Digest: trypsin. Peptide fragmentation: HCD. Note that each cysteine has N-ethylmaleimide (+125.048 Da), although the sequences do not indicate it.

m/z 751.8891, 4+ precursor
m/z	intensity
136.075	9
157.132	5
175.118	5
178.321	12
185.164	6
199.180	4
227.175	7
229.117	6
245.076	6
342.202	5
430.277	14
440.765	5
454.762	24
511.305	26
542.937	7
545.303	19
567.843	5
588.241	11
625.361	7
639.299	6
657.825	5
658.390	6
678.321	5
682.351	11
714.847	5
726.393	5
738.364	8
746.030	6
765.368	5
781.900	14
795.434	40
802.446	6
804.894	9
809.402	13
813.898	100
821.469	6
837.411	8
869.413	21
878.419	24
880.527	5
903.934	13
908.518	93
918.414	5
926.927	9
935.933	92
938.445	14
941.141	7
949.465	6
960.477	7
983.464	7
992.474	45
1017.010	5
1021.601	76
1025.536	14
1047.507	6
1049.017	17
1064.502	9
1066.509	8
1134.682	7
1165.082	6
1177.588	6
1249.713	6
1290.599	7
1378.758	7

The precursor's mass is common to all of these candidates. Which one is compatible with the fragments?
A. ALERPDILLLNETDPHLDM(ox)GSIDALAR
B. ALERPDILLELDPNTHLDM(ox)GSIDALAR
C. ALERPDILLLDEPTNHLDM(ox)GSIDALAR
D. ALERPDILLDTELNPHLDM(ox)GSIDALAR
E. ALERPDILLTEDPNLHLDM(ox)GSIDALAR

Choose C, ALERPDILLLDEPTNHLDM(ox)GSIDALAR.

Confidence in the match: 99%
Assigned peaks: y15²⁺ = 813.898 | b8 = 908.518 | y17²⁺ = 935.933 | b9 = 1021.601 | y18²⁺ = 992.474 | b7 = 795.434 | b9²⁺ = 511.305 | b8²⁺ = 454.762 | y16²⁺ = 878.419 | y16-H2O²⁺ = 869.413 | y5 = 545.303 | y19²⁺ = 1049.017 | y15-CH4SO²⁺ = 781.900 | y4 = 430.277 | y17-CH4SO²⁺ = 903.934 | b6 = 682.351 | y10 = 1064.502 | y15-H2O²⁺ = 804.894 | y17-H2O²⁺ = 926.927 | y18-CH4SO²⁺ = 960.477 | b11²⁺ = 625.361 | y18-H2O²⁺ = 983.464 | IL internal = 227.175 | y15³⁺ = 542.937 | b10 = 1134.682 | b12 = 1378.758 | b11 = 1249.713 | DI internal = 229.117 | y11 = 1177.588 | y8 = 802.446 | b21-H2O²⁺ = 1165.082 | y6 = 658.390 | DE internal = 245.076 | y13²⁺ = 714.847 | y1 = 175.118 | a8 = 880.527 | b10²⁺ = 567.843 | y12²⁺ = 657.825 | a2 = 157.132 | y19-CH4SO²⁺ = 1017.010 | PTNHLD internal = 678.321 | y14²⁺ = 765.368 | DIL internal = 342.202 | IL-CO internal = 199.180